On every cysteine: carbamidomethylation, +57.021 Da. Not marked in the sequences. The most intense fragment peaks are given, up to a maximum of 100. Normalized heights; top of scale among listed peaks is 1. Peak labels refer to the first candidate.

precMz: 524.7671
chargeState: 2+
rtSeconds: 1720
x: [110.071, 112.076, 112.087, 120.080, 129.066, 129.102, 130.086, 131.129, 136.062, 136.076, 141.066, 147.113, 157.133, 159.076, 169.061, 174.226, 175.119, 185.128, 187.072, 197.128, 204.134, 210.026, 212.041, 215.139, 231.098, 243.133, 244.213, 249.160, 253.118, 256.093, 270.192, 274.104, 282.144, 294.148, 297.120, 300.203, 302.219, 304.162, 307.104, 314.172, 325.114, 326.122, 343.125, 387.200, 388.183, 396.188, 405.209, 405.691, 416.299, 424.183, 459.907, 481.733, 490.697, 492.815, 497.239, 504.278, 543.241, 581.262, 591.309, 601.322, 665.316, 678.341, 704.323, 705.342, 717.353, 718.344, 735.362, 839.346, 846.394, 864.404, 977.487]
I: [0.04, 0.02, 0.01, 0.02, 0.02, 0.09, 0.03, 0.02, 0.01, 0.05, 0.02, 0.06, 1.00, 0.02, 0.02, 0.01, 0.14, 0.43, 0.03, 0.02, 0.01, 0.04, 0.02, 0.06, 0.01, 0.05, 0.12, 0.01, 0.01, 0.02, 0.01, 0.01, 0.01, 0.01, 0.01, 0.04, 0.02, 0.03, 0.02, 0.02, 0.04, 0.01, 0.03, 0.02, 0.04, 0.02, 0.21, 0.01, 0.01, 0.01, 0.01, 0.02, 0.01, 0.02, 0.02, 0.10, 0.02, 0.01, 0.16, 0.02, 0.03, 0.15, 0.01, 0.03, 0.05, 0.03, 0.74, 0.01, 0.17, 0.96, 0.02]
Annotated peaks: 175.119 [y_1], 304.162 [y_2], 405.209 [y_3], 504.278 [y_4], 591.309 [y_5], 678.341 [y_6], 735.362 [y_7], 864.404 [y_8], 977.487 [y_9], 185.128 [b_2], 314.172 [b_3], 387.200 [y_3-18], 388.183 [y_3-17], 717.353 [y_7-18], 846.394 [y_8-18], 157.133 [a_2], 159.076 [EG-28 internal], 169.061 [EG-18 internal], 187.072 [EG internal], 215.139 [LE-28 internal], 231.098 [TE internal], 243.133 [LE internal], 256.093 [EGS-18 internal], 274.104 [EGS internal], 112.087 [immonium R-17]
Likeliest peptide: ALEGSSVTER
Probability: 0.99
Calculated monoisotopic mass: 1047.5197 Da
Mass error: -0.0 ppm
Bonds covered: 9 of 9
Source protein: Villin, putative (EHI_007480, C4LYC0)
Observed mass: 1047.520 Da
Residues whose order the peaks leave open: none

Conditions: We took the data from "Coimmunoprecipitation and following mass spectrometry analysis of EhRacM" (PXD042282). The sample was sourced from Entamoeba histolytica HM-1:IMSS. Recorded for this sample: strain: HM-1:IMSS; material: trophozoites; genotype: empty vector (pEhEx-HA mock); treatment: DSP crosslinking; medium: BIS medium; extract: anti-HA co-immunoprecipitation eluate. The digestion used trypsin. MS instrument: Orbitrap Fusion Lumos.